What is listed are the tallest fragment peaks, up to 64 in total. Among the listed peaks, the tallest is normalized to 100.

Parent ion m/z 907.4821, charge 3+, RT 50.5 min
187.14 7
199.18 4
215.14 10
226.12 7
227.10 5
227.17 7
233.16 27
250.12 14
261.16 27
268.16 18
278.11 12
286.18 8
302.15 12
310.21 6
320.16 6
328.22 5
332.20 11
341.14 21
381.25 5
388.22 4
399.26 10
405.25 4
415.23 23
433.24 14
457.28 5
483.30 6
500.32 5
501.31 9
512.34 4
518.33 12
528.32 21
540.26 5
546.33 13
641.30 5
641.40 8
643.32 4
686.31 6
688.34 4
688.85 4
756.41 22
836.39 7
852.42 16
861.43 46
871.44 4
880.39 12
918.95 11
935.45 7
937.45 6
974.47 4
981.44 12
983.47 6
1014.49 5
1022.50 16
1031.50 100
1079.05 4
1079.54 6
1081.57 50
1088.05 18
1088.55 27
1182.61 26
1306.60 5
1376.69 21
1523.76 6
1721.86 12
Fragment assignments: int(TL-CO) = 187.14 | int(LL-CO) = 199.18 | int(TL) = 215.14 | int(PQ) = 226.12 | int(LL) = 227.17 | a2+ = 233.16 | b2+ = 261.16 | int(ATL-H2O) = 268.16 | int(ATL) = 286.18 | int(FAT-H2O) = 302.15 | int(TLL-H2O) = 310.21 | int(FAT) = 320.16 | int(TLL) = 328.22 | b3+ = 332.20 | int(PQD) = 341.14 | int(ATLL) = 399.26 | a4+ = 405.25 | b4-H2O+ = 415.23 | b4+ = 433.24 | a5+ = 518.33 | b5-H2O+ = 528.32 | int(PTFH[Carbamidomethyl]) = 540.26 | b5+ = 546.33 | int(PTFH[Carbamidomethyl]T) = 641.30 | b6-H2O+ = 641.40 | y5+ = 643.32 | int(PQDPTF) = 686.31 | y11++ = 688.85 | y6+ = 756.41 | y14-H2O++ = 852.42 | y14++ = 861.43 | y7+ = 871.44 | y15++ = 918.95 | y16-NH3++ = 974.47 | y17-H2O++ = 1022.50 | y17++ = 1031.50 | y18-H2O++ = 1079.05 | y18-NH3++ = 1079.54 | y9+ = 1081.57 | y18++ = 1088.05 | y18++ iso1 = 1088.55 | y10+ = 1182.61 | y11+ = 1376.69 | y12+ = 1523.76 | y14+ = 1721.86
Potential peptides:
* LFATLLPQDPTFH[Carbamidomethyl]TPLDLYAYAR (probable, 90%)
Modifications: carbamidomethylation on H13; Molecular formula: C129H190N30O35; Calculated mass: 2719.4010 Da; Backbone bonds with an ion: 14 of 22; Measured neutral mass: 2719.424 Da; Order taken from the database: L1-F2, P7-Q8, P10-T11, P15-L16, Y19-R23

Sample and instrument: The proteins underwent trypsin digestion. Mass spectrometer Q Exactive, fragmentation HCD.